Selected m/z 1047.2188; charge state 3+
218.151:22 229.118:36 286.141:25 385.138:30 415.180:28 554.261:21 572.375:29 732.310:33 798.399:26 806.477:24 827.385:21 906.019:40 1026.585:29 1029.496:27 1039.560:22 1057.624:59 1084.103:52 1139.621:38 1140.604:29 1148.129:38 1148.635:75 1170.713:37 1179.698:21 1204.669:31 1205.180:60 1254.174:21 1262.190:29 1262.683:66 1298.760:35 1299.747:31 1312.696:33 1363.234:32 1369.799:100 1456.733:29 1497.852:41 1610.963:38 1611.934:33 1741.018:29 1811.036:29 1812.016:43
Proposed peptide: LDGETTDLQDQIAELQAQIDELKLQLAK
Probability correct: 99%
Chemical formula: C135H227N35O50 | Calculated monoisotopic mass: 3138.6296 Da | Share of listed intensity explained: 73% | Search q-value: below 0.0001 | Taxon: Homo sapiens
Annotated peaks: 218.151 is y2 | 572.375 is y5 | 1057.624 is y9 | 1170.713 is y10 | 1298.760 is y11 | 1369.799 is y12 | 1497.852 is y13 | 1610.963 is y14 | 1811.036 is y16 | 906.019 is y16++ | 1026.585 is y18++ | 1084.103 is y19++ | 1148.129 is y20++ | 1204.669 is y21++ | 1262.190 is y22++ | 1312.696 is y23++ | 1363.234 is y24++ | 229.118 is b2 | 286.141 is b3 | 415.180 is b4 | 732.310 is b7 | 1139.621 is y20-NH3++ | 827.385 is b8-H2O | 1148.635 is y20++ isotope | 1205.180 is y21++ isotope | 1262.683 is y22++ isotope

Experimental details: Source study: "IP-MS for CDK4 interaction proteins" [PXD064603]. The sample is from Homo sapiens. The sample: strain: HEK-293T; material: cells; genotype: Flag-CDK4 overexpression; treatment: anti-Flag immunoprecipitation; time: 48 h after transfection; extract: Flag M2-agarose pull-down, SDS-PAGE. Proteins were digested with trypsin. Tandem mass spectra were obtained on Orbitrap Fusion Lumos by means of HCD fragmentation.